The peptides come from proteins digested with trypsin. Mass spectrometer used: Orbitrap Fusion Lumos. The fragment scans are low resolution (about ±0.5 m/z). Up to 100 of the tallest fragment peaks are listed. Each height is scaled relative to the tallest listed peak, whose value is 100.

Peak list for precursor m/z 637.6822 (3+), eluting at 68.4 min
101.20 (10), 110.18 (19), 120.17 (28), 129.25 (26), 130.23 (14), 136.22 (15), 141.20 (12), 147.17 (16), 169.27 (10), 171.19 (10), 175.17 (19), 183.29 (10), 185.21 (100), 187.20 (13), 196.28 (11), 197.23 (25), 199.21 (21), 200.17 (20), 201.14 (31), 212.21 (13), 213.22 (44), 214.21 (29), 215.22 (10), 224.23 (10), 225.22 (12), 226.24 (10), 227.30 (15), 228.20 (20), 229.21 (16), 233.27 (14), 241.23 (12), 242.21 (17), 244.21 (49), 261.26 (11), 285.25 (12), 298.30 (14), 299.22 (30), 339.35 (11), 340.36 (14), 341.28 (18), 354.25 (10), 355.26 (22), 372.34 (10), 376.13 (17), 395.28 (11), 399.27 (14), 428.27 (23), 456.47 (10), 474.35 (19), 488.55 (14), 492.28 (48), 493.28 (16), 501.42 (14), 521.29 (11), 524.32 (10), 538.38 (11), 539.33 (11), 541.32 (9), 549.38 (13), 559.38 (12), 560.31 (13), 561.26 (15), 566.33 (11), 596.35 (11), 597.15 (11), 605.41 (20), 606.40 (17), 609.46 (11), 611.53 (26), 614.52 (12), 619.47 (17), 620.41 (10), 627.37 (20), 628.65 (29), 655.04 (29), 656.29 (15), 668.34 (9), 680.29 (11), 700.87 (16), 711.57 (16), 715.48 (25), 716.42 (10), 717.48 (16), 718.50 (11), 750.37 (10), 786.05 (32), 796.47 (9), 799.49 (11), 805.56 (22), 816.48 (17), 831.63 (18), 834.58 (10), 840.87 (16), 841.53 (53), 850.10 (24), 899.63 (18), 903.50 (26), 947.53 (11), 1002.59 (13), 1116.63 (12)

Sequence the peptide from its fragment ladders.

For the precursor at m/z 637.6822 in charge state 3+, the neutral mass is 1910.025 Da.

Reading from the C-terminal end, the y series starts at water plus a proton (19.018):
y1 147.17: +128.15 = K/Q
y2 244.21: +97.04 = P
y3 372.34: +128.13 = K/Q
y4 501.42: +129.08 = E
y5 614.52: +113.10 = L/I
y6 715.48: +100.96 = T
y7 816.48: +101.00 = T
y8 903.50: +87.02 = S
y9 1002.59: +99.09 = V
y10 1116.63: +114.04 = N
Going from the last y ion to the whole peptide (MH+): 794.40 = unidentified residues

Starting from a proton (1.007), the b series reads from the N-terminus:
b2 213.22: +212.21 = a gap consistent with D + P, or L/I + V
b3 341.28: +128.06 = K/Q

The complement of y 1116.63 lies 454.13 from b 341.28: unidentified residues

From these steps alone: (212.21 Da)(K/Q)(454.13 Da)NVSTTLE(K/Q)P(K/Q). L is written for L/I.

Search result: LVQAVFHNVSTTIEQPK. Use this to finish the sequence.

LV weighs 212.152, for the gap of 212.21.
AVFH weighs 454.233, for the gap of 454.13.
Its calculated mass is 1910.026 Da, and the precursor gives 1910.025.

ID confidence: 99%
Identified fragments: a2 at 185.21; y2 at 244.21; b2 at 213.22; y14^2 at 786.05; imm(F) at 120.17; y8 at 903.50; y6 at 715.48; y15^2 at 850.10; y11^2 at 627.37; imm(H) at 110.18; b3 at 341.28; y16^2 at 899.63; y7 at 816.48; y12^2 at 700.87; y1 at 147.17; y4 at 501.42; y9 at 1002.59; y10 at 1116.63; y5 at 614.52; b4-17 at 395.28; y6 13C at 716.42; y3 at 372.34; y13^2 at 750.37; b15^2 at 834.58